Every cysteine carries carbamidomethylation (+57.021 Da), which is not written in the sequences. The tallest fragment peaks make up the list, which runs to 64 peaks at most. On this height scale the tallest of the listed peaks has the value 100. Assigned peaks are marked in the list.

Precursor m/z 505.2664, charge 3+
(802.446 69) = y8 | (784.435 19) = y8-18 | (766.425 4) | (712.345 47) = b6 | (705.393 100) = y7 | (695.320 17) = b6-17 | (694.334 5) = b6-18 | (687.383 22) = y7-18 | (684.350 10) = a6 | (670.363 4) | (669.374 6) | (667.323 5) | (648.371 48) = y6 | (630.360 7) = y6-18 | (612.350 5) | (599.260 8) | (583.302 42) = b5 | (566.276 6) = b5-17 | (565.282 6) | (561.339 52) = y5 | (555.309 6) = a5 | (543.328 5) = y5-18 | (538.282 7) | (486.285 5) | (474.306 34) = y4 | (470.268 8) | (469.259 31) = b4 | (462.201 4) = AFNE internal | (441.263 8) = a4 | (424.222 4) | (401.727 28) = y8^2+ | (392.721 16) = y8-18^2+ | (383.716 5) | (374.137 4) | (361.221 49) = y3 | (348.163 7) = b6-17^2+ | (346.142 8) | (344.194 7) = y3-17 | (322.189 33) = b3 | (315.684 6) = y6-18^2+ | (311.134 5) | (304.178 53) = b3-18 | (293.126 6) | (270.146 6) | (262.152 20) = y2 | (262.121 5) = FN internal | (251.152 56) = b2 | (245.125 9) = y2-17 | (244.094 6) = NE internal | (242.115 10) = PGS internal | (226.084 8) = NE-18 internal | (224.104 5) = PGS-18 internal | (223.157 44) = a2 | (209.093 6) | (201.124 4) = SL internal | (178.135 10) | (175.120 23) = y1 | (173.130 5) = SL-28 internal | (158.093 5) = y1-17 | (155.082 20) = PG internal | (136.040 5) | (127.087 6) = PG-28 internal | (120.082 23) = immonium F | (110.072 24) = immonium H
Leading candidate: HIAFNEPGSSLVSR (0.99)
PTMs: none | Molecular formula: C66H104N20O21 | Calculated monoisotopic mass: 1512.7685 Da | Measured neutral mass: 1512.777 Da | Order taken from the database: H1-I2

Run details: Derived from Homo sapiens. Fragmentation | HCD.